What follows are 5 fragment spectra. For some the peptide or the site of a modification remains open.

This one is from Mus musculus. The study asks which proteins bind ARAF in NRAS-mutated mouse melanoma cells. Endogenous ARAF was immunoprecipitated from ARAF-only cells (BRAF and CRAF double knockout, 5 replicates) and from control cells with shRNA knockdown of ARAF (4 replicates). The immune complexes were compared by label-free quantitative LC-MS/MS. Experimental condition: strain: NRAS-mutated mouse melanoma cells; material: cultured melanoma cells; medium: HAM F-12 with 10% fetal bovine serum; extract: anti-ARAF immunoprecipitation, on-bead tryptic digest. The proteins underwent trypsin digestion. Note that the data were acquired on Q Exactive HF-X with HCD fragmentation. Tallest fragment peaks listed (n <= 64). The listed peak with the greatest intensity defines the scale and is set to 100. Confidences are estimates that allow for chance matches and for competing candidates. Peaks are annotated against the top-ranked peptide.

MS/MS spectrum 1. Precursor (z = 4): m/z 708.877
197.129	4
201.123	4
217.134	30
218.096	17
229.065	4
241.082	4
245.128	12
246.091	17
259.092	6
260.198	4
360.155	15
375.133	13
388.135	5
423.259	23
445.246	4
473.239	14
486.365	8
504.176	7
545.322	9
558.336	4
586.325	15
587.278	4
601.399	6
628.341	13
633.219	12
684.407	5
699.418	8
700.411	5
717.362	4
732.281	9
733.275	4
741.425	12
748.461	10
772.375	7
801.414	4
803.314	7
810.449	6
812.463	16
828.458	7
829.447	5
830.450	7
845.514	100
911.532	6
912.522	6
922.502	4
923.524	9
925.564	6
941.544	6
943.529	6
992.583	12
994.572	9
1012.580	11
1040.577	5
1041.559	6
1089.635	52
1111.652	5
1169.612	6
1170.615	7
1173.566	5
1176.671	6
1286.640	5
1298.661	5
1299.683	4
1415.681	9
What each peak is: internal LS 201.123 | internal PF-CO 217.134 | a2 218.096 | b2-NH3 229.065 | internal EE-H2O 241.082 | internal PF 245.128 | b2 246.091 | internal EE 259.092 | y2 260.198 | internal PFD 360.155 | b3 375.133 | internal EEE 388.135 | y7^2 423.259 | internal LSPF 445.246 | internal PFDL 473.239 | y4 486.365 | b4 504.176 | y9^2 545.322 | internal PFDLL 586.325 | b10^2 587.278 | b5 633.219 | internal PFPFDL 717.362 | b6 732.281 | y6 748.461 | b13^2 772.375 | y7 845.514 | y8 992.583 | y9 1089.635 | b10 1173.566 | y10 1176.671 | b11 1286.640 | b12 1415.681
Match: NMEEEVAITRIEQLSPFPFDLLLK
Match probability: 99%
Mods: none; Intensity explained: 68%; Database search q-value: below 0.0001; Species: Mus musculus; Residues whose order the peaks leave open: N1-M2, A7-R10, F19-D20, L23-K24

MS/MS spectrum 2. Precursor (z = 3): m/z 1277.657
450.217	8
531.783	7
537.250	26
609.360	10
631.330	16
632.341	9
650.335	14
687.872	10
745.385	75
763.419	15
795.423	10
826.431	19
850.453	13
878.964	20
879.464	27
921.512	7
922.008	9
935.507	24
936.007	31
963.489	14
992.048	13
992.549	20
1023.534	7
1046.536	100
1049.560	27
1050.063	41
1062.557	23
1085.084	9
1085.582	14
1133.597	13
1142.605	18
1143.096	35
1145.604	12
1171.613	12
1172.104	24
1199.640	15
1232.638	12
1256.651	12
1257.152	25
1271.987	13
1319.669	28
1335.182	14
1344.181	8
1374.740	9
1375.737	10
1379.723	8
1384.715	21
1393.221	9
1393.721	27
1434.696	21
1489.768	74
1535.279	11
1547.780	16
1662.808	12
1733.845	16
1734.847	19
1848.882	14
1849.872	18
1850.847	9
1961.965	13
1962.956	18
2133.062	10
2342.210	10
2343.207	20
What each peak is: y4 450.217 | b9^2 531.783 | y5 537.250 | internal PLGILD 609.360 | b11^2 631.330 | y6 650.335 | b12^2 687.872 | b13^2 745.385 | y7 763.419 | b7 826.431 | b15^2 850.453 | b16^2 878.964 | b16^2 iso1 879.464 | b17^2 935.507 | b17^2 iso1 936.007 | b8 963.489 | b18^2 992.048 | b18^2 iso1 992.549 | y10 1046.536 | b19^2 1049.560 | b19^2 iso1 1050.063 | b9 1062.557 | b20^2 1085.084 | b20^2 iso1 1085.582 | b10 1133.597 | b21^2 1142.605 | y11 1145.604 | y23^2 1171.613 | y12 1232.638 | b23^2 1256.651 | b23^2 iso1 1257.152 | precursor-NH3^3 1271.987 | y13 1319.669 | b12 1374.740 | b12 iso1 1375.737 | b26-NH3^2 1384.715 | b26^2 1393.221 | b26^2 iso1 1393.721 | y14 1434.696 | b13 1489.768 | y15 1547.780 | y16 1662.808 | y17 1733.845 | y17 iso1 1734.847 | y18 1848.882 | y18 iso1 1849.872 | y19 1961.965 | y19 iso1 1962.956 | y23 2342.210 | y23 iso1 2343.207
Match: AYQIRGHHVAQLDPLGILDADLDSSVPADIISSTDK
Match probability: 99%
Mods: none; Intensity explained: 86%; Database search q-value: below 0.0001; Species: Mus musculus; Residues whose order the peaks leave open: A1-H7, P14-L15, P27-D29, S33-K36

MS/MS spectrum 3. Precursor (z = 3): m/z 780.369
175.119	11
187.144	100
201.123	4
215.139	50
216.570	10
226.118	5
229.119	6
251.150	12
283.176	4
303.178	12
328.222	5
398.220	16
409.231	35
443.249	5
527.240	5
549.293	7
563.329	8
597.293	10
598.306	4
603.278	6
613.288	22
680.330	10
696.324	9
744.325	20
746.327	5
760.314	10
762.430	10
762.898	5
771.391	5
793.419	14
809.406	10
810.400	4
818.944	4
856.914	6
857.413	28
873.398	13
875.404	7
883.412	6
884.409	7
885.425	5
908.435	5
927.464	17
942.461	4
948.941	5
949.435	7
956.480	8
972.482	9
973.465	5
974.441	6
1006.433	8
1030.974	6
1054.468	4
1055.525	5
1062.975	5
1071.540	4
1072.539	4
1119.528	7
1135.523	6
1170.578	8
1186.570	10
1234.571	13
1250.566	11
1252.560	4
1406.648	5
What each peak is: y1 175.119 | a2 187.144 | internal ID-CO 201.123 | b2 215.139 | internal ID 229.119 | b3 328.222 | y3 409.231 | b4 443.249 | y5-CH4SO 549.293 | y5 613.288 | y6-CH4SO 680.330 | y6 744.325 | b7-H2O 746.327 | b8-CH4SO 771.391 | y7-CH4SO 793.419 | y7 857.413 | y16^2 875.404 | b9-CH4SO 885.425 | b9 949.435 | y8 956.480 | y19-CH4SO^2 1030.974 | y19-NH3^2 1054.468 | y19^2 1062.975 | y9 1119.528 | y10-CH4SO 1170.578 | y10 1234.571
Match: TIIDM[+15.9949]SSANGVDYVIMGM[+15.9949]PHR
Match probability: 75%
Also possible: TIIDM[+15.9949]SSANGVDYVIM[+15.9949]GMPHR (confidence 20%)
Species: Mus musculus

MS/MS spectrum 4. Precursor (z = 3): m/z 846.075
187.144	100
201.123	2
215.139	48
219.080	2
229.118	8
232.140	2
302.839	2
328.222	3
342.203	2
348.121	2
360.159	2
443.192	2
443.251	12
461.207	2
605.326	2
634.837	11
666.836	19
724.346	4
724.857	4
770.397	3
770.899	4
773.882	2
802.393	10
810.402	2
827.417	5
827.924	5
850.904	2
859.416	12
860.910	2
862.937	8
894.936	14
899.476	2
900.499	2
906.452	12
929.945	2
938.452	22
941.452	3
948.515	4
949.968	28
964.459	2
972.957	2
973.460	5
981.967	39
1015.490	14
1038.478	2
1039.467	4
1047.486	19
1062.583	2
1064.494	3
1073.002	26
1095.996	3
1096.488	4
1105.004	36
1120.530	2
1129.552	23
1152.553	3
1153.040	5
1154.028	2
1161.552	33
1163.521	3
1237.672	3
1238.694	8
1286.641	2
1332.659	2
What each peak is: a2 187.144 | internal ID-CO 201.123 | b2 215.139 | internal MS 219.080 | internal ID 229.118 | y2 232.140 | b3 328.222 | internal IID 342.203 | internal IDM 360.159 | b4 443.251 | y5-NH3 605.326 | y11-CH4SO^2 634.837 | y11^2 666.836 | y12^2 724.346 | y14-CH4SO^2 770.397 | y14-CH4SO^2 iso1 770.899 | y13^2 773.882 | y14^2 802.393 | y15-CH4SO^2 827.417 | y15-CH4SO^2 iso1 827.924 | y15-NH3^2 850.904 | y15^2 859.416 | y16-CH4SO^2 862.937 | y16^2 894.936 | y17-CH4SO^2 906.452 | y17-NH3^2 929.945 | y17^2 938.452 | y18-CH4SO^2 949.968 | y18-H2O^2 972.957 | y18-NH3^2 973.460 | y18^2 981.967 | y19-CH4SO^2 1015.490 | y19-H2O^2 1038.478 | y19^2 1047.486 | y20-CH4SO^2 1073.002 | y20-H2O^2 1095.996 | y20-NH3^2 1096.488 | y20^2 1105.004 | b21^2 1153.040 | y21^2 1161.552 | y11 1332.659
Match: TIIDMSSANGVDYVIM[+15.9949]GMPHRGR
Match probability: 75%
Also possible: TIIDMSSANGVDYVIMGM[+15.9949]PHRGR (confidence 25%)
Species: Mus musculus

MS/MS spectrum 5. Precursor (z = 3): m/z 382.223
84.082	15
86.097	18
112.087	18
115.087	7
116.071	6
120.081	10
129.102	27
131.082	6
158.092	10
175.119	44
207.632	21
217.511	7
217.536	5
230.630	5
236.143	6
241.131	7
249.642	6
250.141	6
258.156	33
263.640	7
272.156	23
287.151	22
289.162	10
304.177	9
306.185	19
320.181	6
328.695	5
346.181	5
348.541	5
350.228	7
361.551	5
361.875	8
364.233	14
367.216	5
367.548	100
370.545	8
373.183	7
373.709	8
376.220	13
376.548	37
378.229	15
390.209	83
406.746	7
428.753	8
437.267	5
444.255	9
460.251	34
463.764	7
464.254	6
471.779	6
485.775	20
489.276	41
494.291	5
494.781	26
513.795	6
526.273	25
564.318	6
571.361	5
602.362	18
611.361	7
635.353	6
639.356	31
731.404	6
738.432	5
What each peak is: imm. L/I 86.097 | imm. R-NH3 112.087 | y1-NH3 158.092 | y1 175.119 | b3^2 207.632 | b2-NH3 241.131 | b2 258.156 | b4-NH3^2 263.640 | b4^2 272.156 | y2 289.162 | b5-NH3^2 320.181 | b5^2 328.695 | y8^3 348.541 | y3-NH3 373.183 | precursor-H2O^3 376.220 | precursor-NH3^3 376.548 | b6^2 378.229 | y3 390.209 | b7^2 428.753 | y7^2 444.255 | b8^2 485.775 | y4 489.276 | y8-NH3^2 513.795 | b4-NH3 526.273 | y5 602.362 | b5-NH3 639.356 | y6 731.404 | b6-NH3 738.432
Match: TRRELVTNR
Match probability: 99%
Mods: none; Intensity explained: 55%; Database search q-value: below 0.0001; Species: Mus musculus; Residues whose order the peaks leave open: none